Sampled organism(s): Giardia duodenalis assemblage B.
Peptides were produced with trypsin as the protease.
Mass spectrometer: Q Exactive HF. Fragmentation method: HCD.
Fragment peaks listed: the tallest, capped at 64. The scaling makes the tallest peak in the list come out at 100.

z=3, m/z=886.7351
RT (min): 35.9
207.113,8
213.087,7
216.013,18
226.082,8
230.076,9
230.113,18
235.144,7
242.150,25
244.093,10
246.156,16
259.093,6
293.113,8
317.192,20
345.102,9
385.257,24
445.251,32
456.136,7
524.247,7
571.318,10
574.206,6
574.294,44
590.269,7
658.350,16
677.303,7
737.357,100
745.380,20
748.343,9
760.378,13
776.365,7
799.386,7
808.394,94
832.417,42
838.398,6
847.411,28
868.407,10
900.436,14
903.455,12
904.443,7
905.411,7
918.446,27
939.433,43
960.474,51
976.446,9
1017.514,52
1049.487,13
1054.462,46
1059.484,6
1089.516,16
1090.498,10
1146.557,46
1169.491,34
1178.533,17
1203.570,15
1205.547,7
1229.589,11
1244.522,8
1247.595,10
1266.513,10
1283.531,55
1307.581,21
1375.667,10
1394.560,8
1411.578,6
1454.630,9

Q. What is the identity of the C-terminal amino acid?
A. R (arginine).

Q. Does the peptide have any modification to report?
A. No modification to report.

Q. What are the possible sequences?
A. AVAYAFHSAVETQNDDMAYEQAAR
Posterior probability: 0.99

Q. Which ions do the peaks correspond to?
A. y2 (246.156), y3 (317.192), y4 (445.251), y5 (574.294), y6 (737.357), y7 (808.394), y8 (939.433), y9 (1054.462), y10 (1169.491), y11 (1283.531), y12 (1411.578), b3 (242.150), b7 (760.378), b8 (847.411), b9 (918.446), b10 (1017.514), b11 (1146.557), b12 (1247.595), b13 (1375.667), y11-NH3 (1266.513), y12-NH3 (1394.560), b9-H2O (900.436), b12-H2O (1229.589), internal ND (230.076), internal TQ (230.113), internal YE (293.113), internal NDD (345.102)

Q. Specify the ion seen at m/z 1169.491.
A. m/z 1169.491 is due to y10, that is, the last 10 residues (DDMAYEQAAR), charge 1+.

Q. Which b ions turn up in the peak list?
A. b3, b7, b8, b9, b10, b11, b12 and b13.

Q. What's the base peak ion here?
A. That peak, m/z 737.357, is y6: the last 6 residues (YEQAAR), charge 1+.